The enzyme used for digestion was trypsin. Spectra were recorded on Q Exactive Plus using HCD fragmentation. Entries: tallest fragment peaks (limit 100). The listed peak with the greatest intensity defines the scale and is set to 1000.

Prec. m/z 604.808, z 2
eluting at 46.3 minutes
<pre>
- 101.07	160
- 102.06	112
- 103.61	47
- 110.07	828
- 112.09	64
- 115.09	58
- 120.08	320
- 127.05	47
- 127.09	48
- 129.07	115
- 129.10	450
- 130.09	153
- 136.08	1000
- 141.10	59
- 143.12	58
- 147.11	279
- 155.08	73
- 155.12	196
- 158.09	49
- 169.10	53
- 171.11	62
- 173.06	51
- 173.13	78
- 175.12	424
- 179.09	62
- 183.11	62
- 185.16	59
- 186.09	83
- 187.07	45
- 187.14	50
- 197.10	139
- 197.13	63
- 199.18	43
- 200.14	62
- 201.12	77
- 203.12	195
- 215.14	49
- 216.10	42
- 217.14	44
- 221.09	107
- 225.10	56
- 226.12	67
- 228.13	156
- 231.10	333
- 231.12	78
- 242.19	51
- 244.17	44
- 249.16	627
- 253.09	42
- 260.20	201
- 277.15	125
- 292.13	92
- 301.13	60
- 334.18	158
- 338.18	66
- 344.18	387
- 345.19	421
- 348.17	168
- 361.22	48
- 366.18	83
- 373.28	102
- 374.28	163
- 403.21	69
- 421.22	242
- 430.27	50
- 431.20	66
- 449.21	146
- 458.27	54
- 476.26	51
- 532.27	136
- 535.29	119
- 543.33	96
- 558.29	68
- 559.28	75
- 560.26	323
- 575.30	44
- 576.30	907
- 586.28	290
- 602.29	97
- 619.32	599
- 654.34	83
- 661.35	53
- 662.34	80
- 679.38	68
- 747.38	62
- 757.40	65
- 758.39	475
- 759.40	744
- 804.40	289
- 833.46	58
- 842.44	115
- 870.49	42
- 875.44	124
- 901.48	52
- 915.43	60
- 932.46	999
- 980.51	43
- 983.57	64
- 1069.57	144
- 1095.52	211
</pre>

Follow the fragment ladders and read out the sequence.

The precursor at m/z 604.808, charge 2+, has a neutral mass of 1207.601 Da.

y-ion ladder, read starting at the C-terminus, from H2O plus a proton (19.018):
y1 175.12: +156.10 = R
y(n) 619.32: +444.20 = a gap of unknown composition
y(n) 747.38: +128.06 = Q
y(n) 804.40: +57.02 = G
y(n) 875.44: +71.04 = A
y(n) 932.46: +57.02 = G
y(n) 1095.52: +163.06 = Y
From the last y ion up to MH+: 113.09 = L/I

Take a proton (1.007) as the start and read the b series from the N-terminus:
b2 277.15: +276.14 = a gap that could be L/I + Y
b3 334.18: +57.03 = G

These steps get as far as LYGAGQ<gap 444.20>R, leaving the gaps open. Any L could be I.

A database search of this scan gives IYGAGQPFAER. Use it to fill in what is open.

PFAE weighs 444.201, for the gap of 444.20.
Calculated mass 1207.599 Da; observed 1207.601 Da.

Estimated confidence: very high
Marked peaks: 136.08 = imm. Y | 932.46 = y9 | 249.16 = a2 | 619.32 = y5 | 175.12 = y1 | 120.08 = imm. F | 804.40 = y7 | 1095.52 = y10 | 101.07 = imm. Q | 334.18 = b3 | 277.15 = b2 | 875.44 = y8 | 102.06 = imm. E | 602.29 = y5-NH3 | 292.13 = int. YGA | 186.09 = int. GAG | 112.09 = imm. R-NH3 | 747.38 = y6 | 915.43 = y9-NH3 | 158.09 = y1-NH3